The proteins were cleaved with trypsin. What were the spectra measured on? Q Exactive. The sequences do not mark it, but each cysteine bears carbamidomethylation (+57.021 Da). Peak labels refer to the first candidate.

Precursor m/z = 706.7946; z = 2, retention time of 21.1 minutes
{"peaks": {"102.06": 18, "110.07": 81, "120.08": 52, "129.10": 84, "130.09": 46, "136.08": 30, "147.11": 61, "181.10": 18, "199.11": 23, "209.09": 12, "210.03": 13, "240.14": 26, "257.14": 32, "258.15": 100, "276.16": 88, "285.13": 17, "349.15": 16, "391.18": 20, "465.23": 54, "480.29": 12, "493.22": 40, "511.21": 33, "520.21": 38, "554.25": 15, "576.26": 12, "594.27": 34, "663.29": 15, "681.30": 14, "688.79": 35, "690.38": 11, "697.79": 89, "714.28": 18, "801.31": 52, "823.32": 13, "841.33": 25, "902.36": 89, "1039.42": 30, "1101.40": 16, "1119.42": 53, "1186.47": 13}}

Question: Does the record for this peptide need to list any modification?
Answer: No, nothing to report.

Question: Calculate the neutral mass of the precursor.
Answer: 1411.575 Da, found by subtracting 1.00728 from the m/z and multiplying the difference by 2.

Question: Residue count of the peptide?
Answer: The peptide is 11 residues long.

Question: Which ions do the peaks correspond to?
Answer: {"147.11": "y1", "276.16": "y2", "391.18": "y3", "554.25": "y4", "714.28": "y5", "801.31": "y6", "902.36": "y7", "1039.42": "y8", "520.21": "y8^2", "1186.47": "y9", "129.10": "y1-H2O", "130.09": "y1-NH3", "258.15": "y2-H2O", "511.21": "y8-H2O^2", "209.09": "b2-H2O", "493.22": "b4-H2O", "594.27": "b5-H2O", "681.30": "b6-H2O", "841.33": "b7-H2O", "1119.42": "b9-H2O", "102.06": "a1", "199.11": "a2", "697.79": "parent-H2O^2", "257.14": "int. FH-CO", "285.13": "int. FH", "110.07": "imm H", "120.08": "imm F", "136.08": "imm Y"}

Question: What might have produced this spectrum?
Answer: EPFHTSCYDEK
Reliability: firm, 99%
Alternative assignments: none

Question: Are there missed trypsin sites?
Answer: Zero missed sites.

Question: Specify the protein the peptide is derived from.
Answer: Luciferase domain-containing protein (FUG_LOCUS421397, A0A4U9F4N8, Gibberella zeae), residues 73 to 83.

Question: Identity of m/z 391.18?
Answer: What appears at m/z 391.18 is y3, namely the last 3 residues (DEK), charge 1+.

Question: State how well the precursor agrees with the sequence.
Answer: Expected m/z 706.7930; deviation +2.3 ppm.